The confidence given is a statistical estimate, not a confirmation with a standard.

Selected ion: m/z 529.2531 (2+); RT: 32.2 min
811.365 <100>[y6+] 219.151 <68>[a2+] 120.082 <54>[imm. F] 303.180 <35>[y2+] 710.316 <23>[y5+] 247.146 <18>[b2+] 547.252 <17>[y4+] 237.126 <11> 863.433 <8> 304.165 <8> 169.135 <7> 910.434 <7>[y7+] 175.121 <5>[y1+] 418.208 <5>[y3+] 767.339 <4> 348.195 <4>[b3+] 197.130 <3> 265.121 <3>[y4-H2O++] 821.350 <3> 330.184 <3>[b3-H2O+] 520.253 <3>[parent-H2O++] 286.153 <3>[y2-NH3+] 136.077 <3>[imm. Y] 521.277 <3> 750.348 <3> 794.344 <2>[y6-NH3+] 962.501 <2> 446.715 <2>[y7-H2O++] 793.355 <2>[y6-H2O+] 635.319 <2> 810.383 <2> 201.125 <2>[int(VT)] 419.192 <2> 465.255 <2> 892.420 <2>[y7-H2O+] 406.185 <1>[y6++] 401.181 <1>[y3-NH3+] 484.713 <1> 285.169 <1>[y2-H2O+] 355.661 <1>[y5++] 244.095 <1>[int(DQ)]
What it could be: {"FVTYQ[Deamidated]DQR": 0.99}
Modified residues: deamidation on Q5
Molecular formula: C47H68N12O16
Theoretical neutral mass: 1056.4876 Da
Precursor mass error: +3.8 ppm
Share of listed intensity explained: 86%
Backbone bonds with an ion: 7 of 7
Protein's organism: Homo sapiens
Measured neutral mass: 1056.492 Da

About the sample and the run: Sample organism: Homo sapiens. Digested with trypsin. Fragmentation method: HCD.